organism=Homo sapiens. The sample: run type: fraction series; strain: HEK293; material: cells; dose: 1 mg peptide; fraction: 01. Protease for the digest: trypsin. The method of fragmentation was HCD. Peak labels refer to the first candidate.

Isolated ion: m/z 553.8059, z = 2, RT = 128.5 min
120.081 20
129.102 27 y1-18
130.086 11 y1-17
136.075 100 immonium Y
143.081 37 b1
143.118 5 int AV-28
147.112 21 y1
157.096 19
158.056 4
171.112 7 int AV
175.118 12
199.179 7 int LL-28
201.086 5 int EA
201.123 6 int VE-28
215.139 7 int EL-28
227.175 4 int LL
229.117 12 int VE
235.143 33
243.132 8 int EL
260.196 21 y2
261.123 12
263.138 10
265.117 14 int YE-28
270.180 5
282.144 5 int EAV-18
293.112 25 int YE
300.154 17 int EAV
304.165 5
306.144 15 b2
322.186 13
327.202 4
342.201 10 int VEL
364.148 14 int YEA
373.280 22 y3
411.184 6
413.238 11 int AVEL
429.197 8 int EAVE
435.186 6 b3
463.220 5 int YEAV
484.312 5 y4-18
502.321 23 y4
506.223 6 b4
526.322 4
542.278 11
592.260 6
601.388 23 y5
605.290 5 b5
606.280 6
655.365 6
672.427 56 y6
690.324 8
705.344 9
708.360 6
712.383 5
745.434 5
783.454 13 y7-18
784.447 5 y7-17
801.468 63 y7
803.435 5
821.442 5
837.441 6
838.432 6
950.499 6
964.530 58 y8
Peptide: (+43.01)-VYEAVELLK (prob. 99%)
Elemental formula: C51H83N11O16 | Theoretical neutral mass: 1105.6019 Da | Share of listed intensity explained: 74% | Backbone bonds with an ion: 8 of 8 | Residues the ladder does not order: none